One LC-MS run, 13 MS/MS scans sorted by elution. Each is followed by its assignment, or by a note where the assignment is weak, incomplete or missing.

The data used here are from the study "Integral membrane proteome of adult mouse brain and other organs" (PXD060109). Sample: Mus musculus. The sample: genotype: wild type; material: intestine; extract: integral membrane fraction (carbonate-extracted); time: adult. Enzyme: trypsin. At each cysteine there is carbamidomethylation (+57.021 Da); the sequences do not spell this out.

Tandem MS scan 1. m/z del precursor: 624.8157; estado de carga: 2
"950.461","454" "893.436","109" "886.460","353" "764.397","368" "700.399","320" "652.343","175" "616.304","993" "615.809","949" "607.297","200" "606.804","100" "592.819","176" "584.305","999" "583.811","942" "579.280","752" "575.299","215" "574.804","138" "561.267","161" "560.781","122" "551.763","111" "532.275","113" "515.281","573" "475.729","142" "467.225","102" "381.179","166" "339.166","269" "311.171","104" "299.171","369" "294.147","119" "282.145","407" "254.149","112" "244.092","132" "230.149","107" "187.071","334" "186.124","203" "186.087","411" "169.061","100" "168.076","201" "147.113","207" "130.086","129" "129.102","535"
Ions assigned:
| m/z | ion |
|---|---|
| 147.113 | y1 |
| 294.147 | y2 |
| 381.179 | y3 |
| 579.280 | y5 |
| 764.397 | y7 |
| 893.436 | y8 |
| 950.461 | y9 |
| 475.729 | y9²⁺ |
| 532.275 | y10²⁺ |
| 560.781 | y11²⁺ |
| 186.087 | b2 |
| 299.171 | b3 |
| 551.763 | b11²⁺ |
| 129.102 | y1-H2O |
| 130.086 | y1-NH3 |
| 230.149 | y2-CH4SO |
| 515.281 | y5-CH4SO |
| 561.267 | y5-H2O |
| 700.399 | y7-CH4SO |
| 886.460 | y9-CH4SO |
| 168.076 | b2-H2O |
| 169.061 | b2-NH3 |
| 282.145 | b3-NH3 |
| 339.166 | b4-NH3 |
| 467.225 | b5-H2O |
| 652.343 | b7-H2O |
| 592.819 | prec-CH4SO²⁺ |
| 615.809 | prec-H2O²⁺ |
| 616.304 | prec-NH3²⁺ |
| 186.124 | internal GK |
| 187.071 | internal GE |
| 244.092 | internal GEG |
Possible peptides:
  QGLGEGKPTSM(ox)K | 0.99
Explained intensity: 77%

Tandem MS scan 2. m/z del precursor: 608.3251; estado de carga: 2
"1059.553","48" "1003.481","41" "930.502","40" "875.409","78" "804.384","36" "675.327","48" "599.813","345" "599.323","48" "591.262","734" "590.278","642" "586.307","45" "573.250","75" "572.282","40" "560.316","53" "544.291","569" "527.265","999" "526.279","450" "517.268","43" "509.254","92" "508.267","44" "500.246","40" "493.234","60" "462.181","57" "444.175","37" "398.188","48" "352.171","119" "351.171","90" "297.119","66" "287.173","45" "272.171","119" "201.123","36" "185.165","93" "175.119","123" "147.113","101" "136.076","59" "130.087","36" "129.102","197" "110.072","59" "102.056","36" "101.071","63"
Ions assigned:
| m/z | ion |
|---|---|
| 175.119 | y1 |
| 560.316 | y5 |
| 930.502 | y8 |
| 1059.553 | y9 |
| 599.323 | prec-H2O²⁺ |
| 599.813 | prec-NH3²⁺ |
| 101.071 | Imm-Q |
| 102.056 | Imm-E |
Possible peptides:
  REIQEGLNTR | 0.90
Explained intensity: 13%

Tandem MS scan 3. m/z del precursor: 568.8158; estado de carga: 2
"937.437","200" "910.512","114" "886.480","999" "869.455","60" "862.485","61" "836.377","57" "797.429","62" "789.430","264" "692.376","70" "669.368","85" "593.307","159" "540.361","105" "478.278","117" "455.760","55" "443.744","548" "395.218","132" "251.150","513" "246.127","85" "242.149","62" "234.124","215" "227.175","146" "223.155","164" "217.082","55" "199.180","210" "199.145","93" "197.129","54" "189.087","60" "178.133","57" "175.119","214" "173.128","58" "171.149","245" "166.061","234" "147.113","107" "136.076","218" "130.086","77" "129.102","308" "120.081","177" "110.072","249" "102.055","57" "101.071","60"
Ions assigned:
| m/z | ion |
|---|---|
| 175.119 | y1 |
| 593.307 | y5 |
| 692.376 | y6 |
| 789.430 | y7 |
| 395.218 | y7²⁺ |
| 886.480 | y8 |
| 443.744 | y8²⁺ |
| 251.150 | b2 |
| 869.455 | y8-NH3 |
| 223.155 | a2 |
| 197.129 | internal PV |
| 110.072 | Imm-H |
Possible peptides:
  LHPPVTMVSR | 0.99
Explained intensity: 50%

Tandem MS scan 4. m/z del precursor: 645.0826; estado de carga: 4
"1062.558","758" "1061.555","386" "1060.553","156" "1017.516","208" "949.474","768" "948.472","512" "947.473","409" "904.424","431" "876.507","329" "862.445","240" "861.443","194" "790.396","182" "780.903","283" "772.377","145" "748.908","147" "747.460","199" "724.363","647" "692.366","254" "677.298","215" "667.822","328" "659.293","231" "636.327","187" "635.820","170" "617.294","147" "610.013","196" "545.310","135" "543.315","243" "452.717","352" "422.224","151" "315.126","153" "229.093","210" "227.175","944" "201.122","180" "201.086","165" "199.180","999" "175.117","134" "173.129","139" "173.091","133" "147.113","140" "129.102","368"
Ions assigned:
| m/z | ion |
|---|---|
| 147.113 | y1 |
| 617.294 | y11²⁺ |
| 667.822 | y12²⁺ |
| 724.363 | y13²⁺ |
| 780.903 | y14²⁺ |
| 677.298 | b6 |
| 904.424 | b8 |
| 452.717 | b8²⁺ |
| 1017.516 | b9 |
| 129.102 | y1-H2O |
| 635.820 | y12-CH4SO²⁺ |
| 692.366 | y13-CH4SO²⁺ |
| 748.908 | y14-CH4SO²⁺ |
| 659.293 | b6-H2O |
| 772.377 | b7-H2O |
| 636.327 | y12-CH4SO²⁺+i |
Possible peptides:
  HHLSDSLNLIITSDHGM(ox)TTVNKK | 0.90
Explained intensity: 35%

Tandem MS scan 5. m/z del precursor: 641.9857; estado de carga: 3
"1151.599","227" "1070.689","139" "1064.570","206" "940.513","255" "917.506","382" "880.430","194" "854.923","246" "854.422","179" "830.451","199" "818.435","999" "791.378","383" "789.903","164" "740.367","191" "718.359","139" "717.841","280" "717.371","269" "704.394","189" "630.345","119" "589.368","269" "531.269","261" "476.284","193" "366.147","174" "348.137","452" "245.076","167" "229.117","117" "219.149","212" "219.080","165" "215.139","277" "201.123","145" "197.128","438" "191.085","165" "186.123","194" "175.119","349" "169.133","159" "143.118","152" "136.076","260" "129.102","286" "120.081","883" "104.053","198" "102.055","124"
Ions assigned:
| m/z | ion |
|---|---|
| 175.119 | y1 |
| 531.269 | y5 |
| 630.345 | y6 |
| 717.371 | y7 |
| 830.451 | y8 |
| 229.117 | y4-NH3²⁺ |
| 940.513 | y9-H2O |
| 104.053 | Imm-M |
| 136.076 | Imm-Y |
Possible peptides:
  SCVYGQTAVQLSVGPMAR | 0.90
Explained intensity: 19%
Probable second peptide in the scan: MSFVNDLTVTR/2 at m/z 641.83, with b2 219.080, b3 366.147, y4 476.284, y5 589.368, y6 704.394, y7 818.435, y8 917.506, y9 1064.570, y10 1151.599

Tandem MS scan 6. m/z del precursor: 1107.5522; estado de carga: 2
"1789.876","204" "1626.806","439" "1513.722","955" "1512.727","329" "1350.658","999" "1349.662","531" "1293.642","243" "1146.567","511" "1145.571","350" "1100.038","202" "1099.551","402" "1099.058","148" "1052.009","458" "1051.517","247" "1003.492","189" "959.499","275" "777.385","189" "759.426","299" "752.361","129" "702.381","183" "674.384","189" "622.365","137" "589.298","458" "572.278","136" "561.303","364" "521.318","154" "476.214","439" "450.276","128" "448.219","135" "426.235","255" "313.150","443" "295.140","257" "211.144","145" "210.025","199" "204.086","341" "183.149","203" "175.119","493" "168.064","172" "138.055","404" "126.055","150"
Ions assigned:
| m/z | ion |
|---|---|
| 175.119 | y1 |
| 521.318 | y4 |
| 622.365 | y5 |
| 759.426 | y6 |
| 959.499 | y8 |
| 1145.571 | y10 |
| 1349.662 | y12 |
| 1512.727 | y13 |
| 211.144 | b2 |
| 426.235 | b4 |
| 589.298 | b5 |
| 702.381 | b6 |
| 1051.517 | b9-H2O |
| 183.149 | a2 |
| 561.303 | a5 |
| 674.384 | a6 |
| 295.140 | internal PSQ-H2O |
| 313.150 | internal PSQ |
| 476.214 | internal PSQY |
| 752.361 | internal PSQYLY |
Possible peptides:
  LPSQYLYGFGEAEHTAFKR | 0.99
Explained intensity: 47%

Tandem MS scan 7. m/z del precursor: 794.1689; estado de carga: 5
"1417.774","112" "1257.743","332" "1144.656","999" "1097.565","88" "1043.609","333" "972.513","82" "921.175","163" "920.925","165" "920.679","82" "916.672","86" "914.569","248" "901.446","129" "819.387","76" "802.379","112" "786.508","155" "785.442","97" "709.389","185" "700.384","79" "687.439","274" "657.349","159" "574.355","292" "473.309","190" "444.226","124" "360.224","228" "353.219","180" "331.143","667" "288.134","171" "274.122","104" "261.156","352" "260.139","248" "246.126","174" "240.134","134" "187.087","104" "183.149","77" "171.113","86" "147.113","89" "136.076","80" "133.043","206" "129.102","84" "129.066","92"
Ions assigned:
| m/z | ion |
|---|---|
| 147.113 | y1 |
| 819.387 | y8 |
| 288.134 | b2 |
| 129.102 | y1-H2O |
| 260.139 | a2 |
| 136.076 | Imm-Y |
Possible peptides:
  TWPIFTRDEIPGDNNHNLYGHQTFFM(ox)GIEDNSGK | 0.60
Probable second peptide in the scan: VACITEQVLTLVNK/2 at m/z 794.44, with b2 171.113, y2 261.156, b3 331.143, y3 360.224, b4 444.226, y4 473.309, y5 574.355, y6 687.439, y7 786.508, b7 802.379, b8 901.446, y8 914.569, y9 1043.609, y10 1144.656, y11 1257.743, y12 1417.774

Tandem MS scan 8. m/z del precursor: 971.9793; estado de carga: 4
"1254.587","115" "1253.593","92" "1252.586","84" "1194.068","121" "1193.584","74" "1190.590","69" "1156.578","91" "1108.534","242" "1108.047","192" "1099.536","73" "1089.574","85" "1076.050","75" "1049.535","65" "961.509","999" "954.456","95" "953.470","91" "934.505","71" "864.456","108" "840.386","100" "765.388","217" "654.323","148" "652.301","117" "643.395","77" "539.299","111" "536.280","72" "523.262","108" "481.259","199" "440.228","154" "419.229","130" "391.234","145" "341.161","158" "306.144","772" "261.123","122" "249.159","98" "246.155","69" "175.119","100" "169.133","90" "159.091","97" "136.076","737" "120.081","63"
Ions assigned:
| m/z | ion |
|---|---|
| 175.119 | y1 |
| 523.262 | y4 |
| 652.301 | y5 |
| 765.388 | y6 |
| 864.456 | y7 |
| 961.509 | y8 |
| 481.259 | y8²⁺ |
| 1089.574 | y9 |
| 1108.047 | y19²⁺ |
| 1193.584 | y21²⁺ |
| 306.144 | b3 |
| 419.229 | b4 |
| 536.280 | y9-H2O²⁺ |
| 1076.050 | y19-CH4SO²⁺ |
| 1099.536 | y19-NH3²⁺ |
| 391.234 | a4 |
| 341.161 | internal PGW |
| 440.228 | internal PGWV |
| 539.299 | internal PGWVV |
| 654.323 | internal PGWVVD |
| 120.081 | Imm-F |
| 136.076 | Imm-Y |
| 159.091 | Imm-W |
Possible peptides:
  AAYIPGWVVDGEIQGNPPRPEM(ox)TEATQPVLENFSR | 0.90
Explained intensity: 74%

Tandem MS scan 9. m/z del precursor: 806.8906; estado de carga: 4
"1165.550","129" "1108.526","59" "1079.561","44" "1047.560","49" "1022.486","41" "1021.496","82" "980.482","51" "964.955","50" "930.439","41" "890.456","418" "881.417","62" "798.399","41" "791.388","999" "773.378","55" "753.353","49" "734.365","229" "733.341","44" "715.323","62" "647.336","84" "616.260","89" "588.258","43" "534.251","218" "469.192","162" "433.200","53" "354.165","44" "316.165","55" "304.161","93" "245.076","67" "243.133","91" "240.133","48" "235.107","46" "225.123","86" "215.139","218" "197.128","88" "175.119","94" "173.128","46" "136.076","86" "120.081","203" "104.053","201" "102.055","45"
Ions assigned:
| m/z | ion |
|---|---|
| 175.119 | y1 |
| 304.161 | y2 |
| 433.200 | y3 |
| 534.251 | y4 |
| 647.336 | y5 |
| 734.365 | y6 |
| 791.388 | y7 |
| 890.456 | y8 |
| 1021.496 | y9 |
| 1108.526 | y10 |
| 1165.550 | y11 |
| 243.133 | b2 |
| 733.341 | b6 |
| 930.439 | b17²⁺ |
| 773.378 | y7-H2O |
| 225.123 | b2-H2O |
| 354.165 | b3-H2O |
| 469.192 | b4-H2O |
| 616.260 | b5-H2O |
| 715.323 | b6-H2O |
| 964.955 | b18-H2O²⁺ |
| 102.055 | a1 |
| 215.139 | a2 |
| 235.107 | internal FS |
| 245.076 | internal ED |
| 104.053 | Imm-M |
| 120.081 | Imm-F |
Possible peptides:
  EIEDFVQSSGEHGVVVFSLGSMVGSITEER | 0.90
Explained intensity: 85%

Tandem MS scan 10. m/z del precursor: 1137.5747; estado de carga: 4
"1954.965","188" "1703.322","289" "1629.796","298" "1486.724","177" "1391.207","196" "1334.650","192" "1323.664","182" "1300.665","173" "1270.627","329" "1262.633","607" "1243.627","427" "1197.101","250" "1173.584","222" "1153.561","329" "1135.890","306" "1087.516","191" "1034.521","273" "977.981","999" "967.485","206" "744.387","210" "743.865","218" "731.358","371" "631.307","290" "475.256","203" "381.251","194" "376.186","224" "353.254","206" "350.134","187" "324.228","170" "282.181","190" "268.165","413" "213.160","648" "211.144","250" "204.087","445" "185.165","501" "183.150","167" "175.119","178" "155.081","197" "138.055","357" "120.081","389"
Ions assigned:
| m/z | ion |
|---|---|
| 175.119 | y1 |
| 731.358 | y5 |
| 967.485 | y7 |
| 1153.561 | y9 |
| 1323.664 | y11 |
| 1486.724 | y12 |
| 743.865 | y12²⁺ |
| 1954.965 | y17 |
| 977.981 | y17²⁺ |
| 1034.521 | y18²⁺ |
| 1197.101 | y21²⁺ |
| 1270.627 | y22²⁺ |
| 1334.650 | y23²⁺ |
| 1391.207 | y24²⁺ |
| 1629.796 | y28²⁺ |
| 1703.322 | y29²⁺ |
| 1135.890 | y29³⁺ |
| 1173.584 | y30³⁺ |
| 1243.627 | y32³⁺ |
| 1262.633 | y33³⁺ |
| 213.160 | b2 |
| 475.256 | b4 |
| 631.307 | b6-H2O |
| 744.387 | b7-H2O |
| 185.165 | a2 |
| 155.081 | internal GP |
| 183.150 | internal PL-CO |
| 211.144 | internal PL |
| 268.165 | internal IGP |
| 324.228 | internal PLL |
| 350.134 | internal FDS |
| 376.186 | internal LFD |
| 381.251 | internal IGPL |
| 120.081 | Imm-F |
Possible peptides:
  VLFDSSIGPLLFSDQFLQFSTHLPSANVYGLGEHVHQQYR | 0.90
Explained intensity: 87%

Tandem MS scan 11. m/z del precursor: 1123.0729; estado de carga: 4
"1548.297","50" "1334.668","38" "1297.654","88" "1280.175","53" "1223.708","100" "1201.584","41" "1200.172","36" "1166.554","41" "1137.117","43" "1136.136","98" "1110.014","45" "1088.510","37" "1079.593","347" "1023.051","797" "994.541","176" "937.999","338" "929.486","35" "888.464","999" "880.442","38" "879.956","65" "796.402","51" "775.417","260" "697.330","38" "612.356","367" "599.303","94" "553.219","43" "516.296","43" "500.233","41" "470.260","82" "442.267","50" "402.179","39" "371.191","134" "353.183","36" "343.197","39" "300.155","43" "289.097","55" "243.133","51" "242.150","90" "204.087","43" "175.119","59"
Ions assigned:
| m/z | ion |
|---|---|
| 175.119 | y1 |
| 516.296 | y4 |
| 1223.708 | y11 |
| 612.356 | y11²⁺ |
| 775.417 | y14²⁺ |
| 888.464 | y16²⁺ |
| 937.999 | y17²⁺ |
| 994.541 | y18²⁺ |
| 1023.051 | y19²⁺ |
| 1079.593 | y20²⁺ |
| 1136.136 | y21²⁺ |
| 1200.172 | y22²⁺ |
| 1280.175 | y23²⁺ |
| 1548.297 | y27²⁺ |
| 1297.654 | y34³⁺ |
| 242.150 | b3 |
| 371.191 | b4 |
| 470.260 | b5 |
| 599.303 | b6 |
| 1110.014 | b19²⁺ |
| 1166.554 | b20²⁺ |
| 879.956 | y16-NH3²⁺ |
| 929.486 | y17-NH3²⁺ |
| 353.183 | b4-H2O |
| 343.197 | a4 |
| 442.267 | a5 |
| 243.133 | internal LE |
| 289.097 | internal CQ |
| 300.155 | internal GLE |
| 402.179 | internal CQL |
| 697.330 | internal PFESVH |
Possible peptides:
  AGLEVEPFESVHVYELMCQLLGIVPEPNDGNPGILRPMLR | 0.90
Explained intensity: 93%

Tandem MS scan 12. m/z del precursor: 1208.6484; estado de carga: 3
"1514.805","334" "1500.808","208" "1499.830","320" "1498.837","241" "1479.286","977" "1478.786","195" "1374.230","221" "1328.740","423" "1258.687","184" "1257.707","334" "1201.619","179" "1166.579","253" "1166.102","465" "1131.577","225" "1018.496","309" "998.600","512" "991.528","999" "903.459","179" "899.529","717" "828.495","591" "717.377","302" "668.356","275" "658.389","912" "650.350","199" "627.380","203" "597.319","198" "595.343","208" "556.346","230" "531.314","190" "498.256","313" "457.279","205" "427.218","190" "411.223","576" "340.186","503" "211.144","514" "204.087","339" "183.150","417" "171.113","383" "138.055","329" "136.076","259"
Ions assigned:
| m/z | ion |
|---|---|
| 658.389 | y6 |
| 828.495 | y8 |
| 899.529 | y9 |
| 998.600 | y10 |
| 1257.707 | y12 |
| 1328.740 | y13 |
| 1498.837 | y15 |
| 1478.786 | y28²⁺ |
| 171.113 | b2 |
| 597.319 | b6 |
| 668.356 | b7 |
| 457.279 | y4-NH3 |
| 650.350 | b7-H2O |
| 340.186 | internal PLE |
| 411.223 | internal PLEA |
| 427.218 | internal SPLE |
| 556.346 | internal PIFVV |
| 1499.830 | y15+i |
Possible peptides:
  VASPLEAPIFVVAPHSTFFDGIACVVAGLPSLVSR | 0.90
Explained intensity: 48%

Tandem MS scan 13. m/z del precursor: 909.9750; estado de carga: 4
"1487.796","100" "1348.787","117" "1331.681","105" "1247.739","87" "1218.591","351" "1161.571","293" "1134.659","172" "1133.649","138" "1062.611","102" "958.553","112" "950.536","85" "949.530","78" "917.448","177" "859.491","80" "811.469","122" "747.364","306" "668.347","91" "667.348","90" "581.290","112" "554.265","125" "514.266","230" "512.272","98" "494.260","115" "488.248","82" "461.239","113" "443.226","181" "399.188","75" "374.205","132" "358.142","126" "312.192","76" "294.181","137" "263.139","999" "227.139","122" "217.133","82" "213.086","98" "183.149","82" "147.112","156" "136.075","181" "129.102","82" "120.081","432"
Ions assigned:
| m/z | ion |
|---|---|
| 147.112 | y1 |
| 294.181 | y2 |
| 917.448 | y9 |
| 1161.571 | y11 |
| 581.290 | y11²⁺ |
| 1218.591 | y12 |
| 1331.681 | y13 |
| 129.102 | y1-H2O |
| 213.086 | b2-H2O |
| 399.188 | b4-H2O |
| 512.272 | b5-H2O |
| 374.205 | internal LYP |
| 461.239 | internal SLYP |
| 120.081 | Imm-F |
| 136.075 | Imm-Y |
Possible peptides:
  ETVSLYPFQIHSIALSTFASLIGPFGGFFASGFK | 0.60